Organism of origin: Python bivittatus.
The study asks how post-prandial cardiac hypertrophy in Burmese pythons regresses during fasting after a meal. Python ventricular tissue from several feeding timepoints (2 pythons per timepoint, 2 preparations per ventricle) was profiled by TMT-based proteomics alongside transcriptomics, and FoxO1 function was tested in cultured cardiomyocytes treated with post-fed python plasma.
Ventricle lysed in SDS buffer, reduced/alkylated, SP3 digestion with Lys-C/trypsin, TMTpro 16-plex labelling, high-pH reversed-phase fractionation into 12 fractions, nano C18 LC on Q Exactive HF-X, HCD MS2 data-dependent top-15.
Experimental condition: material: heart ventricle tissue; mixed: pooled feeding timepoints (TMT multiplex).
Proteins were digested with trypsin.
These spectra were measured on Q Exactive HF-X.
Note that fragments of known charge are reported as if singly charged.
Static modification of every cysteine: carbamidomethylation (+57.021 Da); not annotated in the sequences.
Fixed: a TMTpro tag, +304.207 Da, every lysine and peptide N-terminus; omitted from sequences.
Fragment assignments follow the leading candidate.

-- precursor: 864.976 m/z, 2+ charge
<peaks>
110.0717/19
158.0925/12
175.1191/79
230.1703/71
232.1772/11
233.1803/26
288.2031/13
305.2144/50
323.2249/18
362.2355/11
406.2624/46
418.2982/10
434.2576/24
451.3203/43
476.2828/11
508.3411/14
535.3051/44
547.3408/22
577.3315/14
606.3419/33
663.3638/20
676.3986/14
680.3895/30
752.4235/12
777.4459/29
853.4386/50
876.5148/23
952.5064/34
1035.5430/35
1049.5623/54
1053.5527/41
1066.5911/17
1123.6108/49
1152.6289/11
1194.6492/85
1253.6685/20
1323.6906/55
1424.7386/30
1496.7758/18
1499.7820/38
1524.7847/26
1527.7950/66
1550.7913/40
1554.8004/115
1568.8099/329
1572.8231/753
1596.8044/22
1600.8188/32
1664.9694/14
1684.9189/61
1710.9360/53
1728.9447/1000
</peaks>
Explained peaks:
175.1191,y1 +R
288.2031,y2 +L
476.2828,y4 +ST
577.3315,y5 +T
676.3986,y6 +V
777.4459,y7 +T
876.5148,y8 +V
1066.5911,y9 +W[Trp->Kynurenin]
1123.6108,y10 +G
1194.6492,y11 +A
1323.6906,y12 +E
406.2624,b1 +T
535.3051,b2 +E
606.3419,b3 +A
663.3638,b4 +G
853.4386,b5 +W[Trp->Kynurenin]
952.5064,b6 +V
1053.5527,b7 +T
1152.6289,b8 +V
1253.6685,b9 +T
158.0925,y1-NH3
1049.5623,y9-NH3
1035.5430,b7-H2O
1728.9447,precursor
305.2144,tag ion
Top hit: TEAGW[Trp->Kynurenin]VTVTSTLR (probable)
Modified residues: oxidation to kynurenine on W5
Chemical formula: C69[13C]7H126N18[15N]2O25
Calculated mass: 1727.9379 Da
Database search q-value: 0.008
Precursor neutral mass: 1727.937 Da
Residues the ladder does not order: S10-T11